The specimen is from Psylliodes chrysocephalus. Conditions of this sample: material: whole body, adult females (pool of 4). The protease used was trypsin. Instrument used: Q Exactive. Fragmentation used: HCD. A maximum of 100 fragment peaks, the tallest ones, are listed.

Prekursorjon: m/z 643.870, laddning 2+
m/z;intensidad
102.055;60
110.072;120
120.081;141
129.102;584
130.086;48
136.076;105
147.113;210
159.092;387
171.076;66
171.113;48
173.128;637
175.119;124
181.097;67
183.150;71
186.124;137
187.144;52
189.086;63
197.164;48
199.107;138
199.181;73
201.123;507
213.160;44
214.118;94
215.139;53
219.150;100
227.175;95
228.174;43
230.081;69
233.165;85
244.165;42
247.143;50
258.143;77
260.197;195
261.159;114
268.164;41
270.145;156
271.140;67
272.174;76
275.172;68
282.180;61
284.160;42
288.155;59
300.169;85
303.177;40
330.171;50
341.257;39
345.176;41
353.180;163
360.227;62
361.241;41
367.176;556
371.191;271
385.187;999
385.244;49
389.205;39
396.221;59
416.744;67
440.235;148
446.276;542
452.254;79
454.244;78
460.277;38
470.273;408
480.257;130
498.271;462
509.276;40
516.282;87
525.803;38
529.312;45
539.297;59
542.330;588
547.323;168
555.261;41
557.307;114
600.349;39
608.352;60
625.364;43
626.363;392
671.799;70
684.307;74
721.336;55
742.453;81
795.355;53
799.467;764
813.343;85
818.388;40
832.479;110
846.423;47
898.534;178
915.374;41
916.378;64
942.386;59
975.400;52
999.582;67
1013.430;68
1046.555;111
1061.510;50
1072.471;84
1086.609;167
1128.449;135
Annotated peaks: y8 = 799.467, a2 = 173.128, y5 = 542.330, y1-H2O = 129.102, b2 = 201.123, b4-H2O = 371.191, y1 = 147.113, y9 = 898.534, y11 = 1086.609, b3-H2O = 270.145, y7 = 742.453, y2-NH3 = 258.143, y2 = 275.172, y10 = 999.582, b3 = 288.155, internal PGLQ = 396.221, y1-NH3 = 130.086, y6-H2O = 625.364, internal STVG = 345.176, internal PGL = 268.164, b4 = 389.205, y12^2 = 600.349
Possible sequences:
1. SLSTVGVTPGLQK: 99%
Calculated monoisotopic mass: 1285.7242 Da
Matched intensity: 34%
Cleavages seen: 9 of 12
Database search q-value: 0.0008
Protein match: Talin-2 (PSYICH_LOCUS14856, A0A9P0D632)
Neutral mass: 1285.725 Da